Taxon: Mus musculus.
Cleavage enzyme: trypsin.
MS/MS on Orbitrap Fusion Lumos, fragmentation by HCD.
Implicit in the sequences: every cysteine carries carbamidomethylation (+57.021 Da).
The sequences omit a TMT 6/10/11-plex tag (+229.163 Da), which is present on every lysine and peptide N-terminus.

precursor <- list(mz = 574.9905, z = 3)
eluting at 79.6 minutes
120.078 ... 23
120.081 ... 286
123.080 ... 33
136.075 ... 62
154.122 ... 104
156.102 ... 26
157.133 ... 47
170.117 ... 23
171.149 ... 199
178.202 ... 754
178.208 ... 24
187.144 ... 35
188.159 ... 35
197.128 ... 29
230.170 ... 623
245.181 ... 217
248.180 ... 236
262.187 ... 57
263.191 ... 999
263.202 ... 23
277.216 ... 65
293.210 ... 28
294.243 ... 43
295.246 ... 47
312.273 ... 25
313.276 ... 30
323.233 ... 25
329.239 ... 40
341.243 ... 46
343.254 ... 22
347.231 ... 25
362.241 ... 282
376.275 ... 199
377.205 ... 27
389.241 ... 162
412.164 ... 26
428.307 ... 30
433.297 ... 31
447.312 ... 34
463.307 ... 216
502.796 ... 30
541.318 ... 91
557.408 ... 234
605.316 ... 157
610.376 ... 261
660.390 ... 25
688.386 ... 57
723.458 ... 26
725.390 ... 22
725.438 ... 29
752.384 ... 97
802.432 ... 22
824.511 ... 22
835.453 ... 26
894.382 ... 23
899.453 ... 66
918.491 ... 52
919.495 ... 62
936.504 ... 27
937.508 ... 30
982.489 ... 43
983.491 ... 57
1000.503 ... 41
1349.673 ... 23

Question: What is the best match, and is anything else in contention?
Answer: M(+15.99)LDFFTIFSK [99%]

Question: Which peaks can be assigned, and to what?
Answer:
| m/z | ion |
|---|---|
| 230.170 | tag ion |
| 120.081 | Imm-F |
| 610.376 | y(3) |
| 463.307 | y(2) |
| 376.275 | y(1) |
| 605.316 | b(3) |
| 752.384 | b(4) |
| 541.318 | b(3)-CH4SO |
| 899.453 | b(5) |
| 688.386 | b(4)-CH4SO |
| 982.489 | b(6)-H2O |
| 1000.503 | b(6) |
| 937.508 | b(6)-CH4SO iso1 |
| 377.205 | b(1) |
| 936.504 | b(6)-CH4SO |
| 723.458 | y(4) |
| 835.453 | b(5)-CH4SO |
| 824.511 | y(5) |

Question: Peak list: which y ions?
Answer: y1, y2, y3, y4 and y5.

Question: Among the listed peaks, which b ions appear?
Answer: b1, b3, b4, b5 and b6.